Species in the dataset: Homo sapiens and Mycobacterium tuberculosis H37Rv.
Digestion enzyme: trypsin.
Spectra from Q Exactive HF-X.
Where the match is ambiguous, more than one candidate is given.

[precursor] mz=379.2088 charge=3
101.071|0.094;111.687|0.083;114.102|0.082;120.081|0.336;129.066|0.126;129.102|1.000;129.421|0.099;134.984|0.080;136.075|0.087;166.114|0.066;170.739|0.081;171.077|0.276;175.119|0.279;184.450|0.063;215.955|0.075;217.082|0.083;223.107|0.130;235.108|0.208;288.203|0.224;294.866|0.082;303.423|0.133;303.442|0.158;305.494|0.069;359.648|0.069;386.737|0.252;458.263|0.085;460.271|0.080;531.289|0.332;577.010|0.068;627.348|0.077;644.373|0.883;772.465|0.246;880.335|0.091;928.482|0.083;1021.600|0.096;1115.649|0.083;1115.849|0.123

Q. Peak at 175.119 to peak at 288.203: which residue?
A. Gap of 113.084 observed, consistent with residue mass 113.084 for leucine or isoleucine (L/I).

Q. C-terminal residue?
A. Arginine (R).

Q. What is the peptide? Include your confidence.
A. TDFKLNELR - 0.99

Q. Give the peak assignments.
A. y1 at 175.119 | y2 at 288.203 | y4 at 531.289 | y5 at 644.373 | y6 at 772.465 | y6(2+) at 386.737 | y7(2+) at 460.271 | b2 at 217.082 | y5-NH3 at 627.348 | imm F at 120.081

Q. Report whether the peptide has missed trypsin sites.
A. The peptide has 1, after K4.